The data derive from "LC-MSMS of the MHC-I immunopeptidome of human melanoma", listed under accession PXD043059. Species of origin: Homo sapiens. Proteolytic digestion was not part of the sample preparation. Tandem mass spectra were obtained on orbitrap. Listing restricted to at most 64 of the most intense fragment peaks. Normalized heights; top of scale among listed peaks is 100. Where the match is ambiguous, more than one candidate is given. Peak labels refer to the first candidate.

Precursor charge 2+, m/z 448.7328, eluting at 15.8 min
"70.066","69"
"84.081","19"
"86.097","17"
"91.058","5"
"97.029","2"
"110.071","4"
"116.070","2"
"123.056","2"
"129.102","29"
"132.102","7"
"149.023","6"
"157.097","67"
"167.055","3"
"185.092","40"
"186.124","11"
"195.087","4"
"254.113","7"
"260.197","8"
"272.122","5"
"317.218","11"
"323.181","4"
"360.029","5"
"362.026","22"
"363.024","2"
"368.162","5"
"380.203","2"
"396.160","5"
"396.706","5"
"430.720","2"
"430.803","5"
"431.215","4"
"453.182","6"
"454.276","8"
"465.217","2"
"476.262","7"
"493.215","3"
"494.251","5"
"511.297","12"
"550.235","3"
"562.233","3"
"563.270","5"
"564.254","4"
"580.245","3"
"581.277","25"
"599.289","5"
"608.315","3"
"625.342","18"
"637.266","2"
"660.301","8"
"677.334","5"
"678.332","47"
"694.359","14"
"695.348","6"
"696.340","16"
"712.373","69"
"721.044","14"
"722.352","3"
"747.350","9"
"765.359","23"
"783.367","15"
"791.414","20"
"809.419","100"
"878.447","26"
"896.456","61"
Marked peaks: 70.066 imm. P; 84.081 imm. K-NH3; 86.097 imm. L/I; 110.071 imm. H; 132.102 y1; 157.097 a2; 185.092 b2; 186.124 int GK; 195.087 int GH; 254.113 b3-H2O; 260.197 y2; 272.122 b3; 317.218 y3; 323.181 int HGK; 380.203 int GHGK; 396.160 int SNGH; 396.706 y8-NH3++; 454.276 y4; 493.215 int PSNGH; 511.297 y5; 550.235 int PSNGHG; 562.233 b6-H2O; 580.245 b6; 608.315 y6-NH3; 625.342 y6; 637.266 b7; 694.359 y7-H2O; 695.348 y7-NH3; 712.373 y7; 747.350 b8-H2O; 765.359 b8; 791.414 y8-H2O; 809.419 y8; 896.456 parent
Proposed sequence: SPSNGHGKL
Match confidence: 99%
Other contenders: none
Modifications: none; Error: -0.1 ppm; Bond coverage: 8 of 8; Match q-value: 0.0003; Taxon: Homo sapiens; Stretches of unproven order: none